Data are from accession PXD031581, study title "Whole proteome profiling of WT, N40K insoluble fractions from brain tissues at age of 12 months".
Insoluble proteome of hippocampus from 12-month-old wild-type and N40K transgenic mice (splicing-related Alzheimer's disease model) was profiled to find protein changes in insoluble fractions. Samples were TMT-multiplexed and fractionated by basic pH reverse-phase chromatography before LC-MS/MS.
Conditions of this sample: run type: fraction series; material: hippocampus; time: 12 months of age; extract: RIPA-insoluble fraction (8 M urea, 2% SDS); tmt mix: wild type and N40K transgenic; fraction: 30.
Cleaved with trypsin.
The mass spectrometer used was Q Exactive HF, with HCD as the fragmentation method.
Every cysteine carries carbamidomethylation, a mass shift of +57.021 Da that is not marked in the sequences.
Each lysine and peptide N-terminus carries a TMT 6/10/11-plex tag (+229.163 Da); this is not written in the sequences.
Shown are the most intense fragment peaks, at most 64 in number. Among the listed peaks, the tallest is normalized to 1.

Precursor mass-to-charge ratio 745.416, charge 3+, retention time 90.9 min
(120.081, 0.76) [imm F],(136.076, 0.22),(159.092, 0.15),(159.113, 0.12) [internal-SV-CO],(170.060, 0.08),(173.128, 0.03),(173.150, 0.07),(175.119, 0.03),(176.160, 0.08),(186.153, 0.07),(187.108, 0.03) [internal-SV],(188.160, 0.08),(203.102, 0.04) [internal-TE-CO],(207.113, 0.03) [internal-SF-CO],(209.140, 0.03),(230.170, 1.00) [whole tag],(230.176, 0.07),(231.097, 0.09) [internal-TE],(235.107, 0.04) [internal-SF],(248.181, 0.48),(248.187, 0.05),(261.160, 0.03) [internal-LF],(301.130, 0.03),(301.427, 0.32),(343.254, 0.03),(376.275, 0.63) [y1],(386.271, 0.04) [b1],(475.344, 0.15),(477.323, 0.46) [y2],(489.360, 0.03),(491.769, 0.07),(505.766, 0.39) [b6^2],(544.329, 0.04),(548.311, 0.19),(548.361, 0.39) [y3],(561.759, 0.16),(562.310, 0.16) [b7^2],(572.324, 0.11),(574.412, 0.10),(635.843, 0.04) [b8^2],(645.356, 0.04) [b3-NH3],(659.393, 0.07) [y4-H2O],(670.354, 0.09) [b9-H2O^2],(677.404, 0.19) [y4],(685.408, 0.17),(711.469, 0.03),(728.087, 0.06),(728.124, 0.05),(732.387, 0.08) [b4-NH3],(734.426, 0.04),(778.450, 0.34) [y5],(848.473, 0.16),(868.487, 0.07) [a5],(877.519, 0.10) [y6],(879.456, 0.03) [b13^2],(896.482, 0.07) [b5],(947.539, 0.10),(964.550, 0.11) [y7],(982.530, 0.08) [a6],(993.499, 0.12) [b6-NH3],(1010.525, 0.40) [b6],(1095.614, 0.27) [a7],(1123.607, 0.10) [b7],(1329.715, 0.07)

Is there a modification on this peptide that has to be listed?
No, none to report.

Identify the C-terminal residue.
That is lysine (K).

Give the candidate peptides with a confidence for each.
RFESFNLFSVTEATK, probability 0.99

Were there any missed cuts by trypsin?
The count is 1, after R1.

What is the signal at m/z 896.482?
The peak at m/z 896.482 is assigned to b5, which represents the first 5 residues (RFESF), charge 1+.

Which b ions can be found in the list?
b1, b5, b6, b7, b8 and b13.

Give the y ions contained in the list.
y1, y2, y3, y4, y5, y6 and y7.